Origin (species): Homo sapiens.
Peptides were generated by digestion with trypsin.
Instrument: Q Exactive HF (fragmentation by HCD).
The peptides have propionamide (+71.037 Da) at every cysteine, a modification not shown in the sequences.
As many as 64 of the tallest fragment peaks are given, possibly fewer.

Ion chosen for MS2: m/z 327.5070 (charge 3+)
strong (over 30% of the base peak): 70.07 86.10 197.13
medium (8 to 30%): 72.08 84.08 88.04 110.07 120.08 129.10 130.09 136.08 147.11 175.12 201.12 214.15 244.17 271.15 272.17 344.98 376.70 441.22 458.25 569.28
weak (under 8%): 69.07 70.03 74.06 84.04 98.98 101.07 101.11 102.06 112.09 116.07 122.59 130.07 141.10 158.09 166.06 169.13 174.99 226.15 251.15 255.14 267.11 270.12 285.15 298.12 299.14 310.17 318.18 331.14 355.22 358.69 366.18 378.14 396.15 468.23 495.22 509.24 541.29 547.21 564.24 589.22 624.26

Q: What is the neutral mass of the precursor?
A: Take the m/z, subtract 1.00728, multiply what remains by 3, and you get 979.499 Da.

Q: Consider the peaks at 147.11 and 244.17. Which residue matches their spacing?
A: Taking the difference yields 97.06, in agreement with proline (P), residue mass 97.05.

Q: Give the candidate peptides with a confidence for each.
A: DIHEELPK
Assignment confidence: almost certain, 99%
Alternatives: none close

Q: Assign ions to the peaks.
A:
- 70.07: Imm-P
- 74.06: y1++
- 84.04: Imm-E-H2O
- 84.08: Imm-K-NH3
- 86.10: Imm-L/I
- 88.04: a1
- 101.11: Imm-K
- 102.06: Imm-E
- 110.07: Imm-H
- 122.59: y2++
- 129.10: y1-H2O
- 130.09: y1-NH3
- 147.11: y1
- 201.12: a2
- 226.15: y2-H2O
- 244.17: y2
- 251.15: int(IH)
- 267.11: int(HE)
- 366.18: b3
- 376.70: y6++
- 378.14: int(HEE-H2O)
- 396.15: int(HEE)
- 495.22: b4
- 509.24: int(IHEE)
- 624.26: b5